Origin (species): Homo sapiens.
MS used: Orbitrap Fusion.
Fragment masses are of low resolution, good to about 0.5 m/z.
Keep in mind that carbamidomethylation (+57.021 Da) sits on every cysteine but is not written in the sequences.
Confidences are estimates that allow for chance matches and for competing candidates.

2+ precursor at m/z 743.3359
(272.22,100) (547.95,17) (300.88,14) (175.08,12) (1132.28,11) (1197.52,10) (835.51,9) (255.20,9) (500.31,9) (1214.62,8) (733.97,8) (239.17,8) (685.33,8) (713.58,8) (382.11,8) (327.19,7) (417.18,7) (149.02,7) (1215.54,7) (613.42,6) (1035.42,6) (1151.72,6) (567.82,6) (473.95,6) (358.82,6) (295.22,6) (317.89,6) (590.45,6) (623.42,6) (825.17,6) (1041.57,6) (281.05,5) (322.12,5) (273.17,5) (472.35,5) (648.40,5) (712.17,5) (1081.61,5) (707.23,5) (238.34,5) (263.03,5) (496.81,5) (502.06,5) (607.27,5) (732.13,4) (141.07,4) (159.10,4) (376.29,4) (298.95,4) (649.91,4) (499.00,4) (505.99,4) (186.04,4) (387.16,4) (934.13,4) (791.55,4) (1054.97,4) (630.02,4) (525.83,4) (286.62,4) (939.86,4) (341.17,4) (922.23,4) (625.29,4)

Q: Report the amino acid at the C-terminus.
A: That is arginine (R).

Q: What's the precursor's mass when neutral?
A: 1484.657 Da, found by subtracting 1.00728 from the m/z and multiplying the difference by 2.

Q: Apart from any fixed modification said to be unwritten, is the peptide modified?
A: Yes, the peptide carries oxidation on M4.

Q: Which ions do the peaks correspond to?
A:
m/z 175.08: y1
m/z 272.22: y2
m/z 500.31: y4
m/z 1214.62: b11
m/z 255.20: y2-NH3
m/z 502.06: b5-H2O
m/z 1197.52: b11-NH3
m/z 159.10: a2
m/z 1215.54: b11 M+1

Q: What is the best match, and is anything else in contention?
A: EGAM(+15.99)DELHSLDPR [99%]

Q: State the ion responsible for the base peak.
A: The ion observed at m/z 272.22 is y2. It represents the last 2 residues (PR), charge 1+.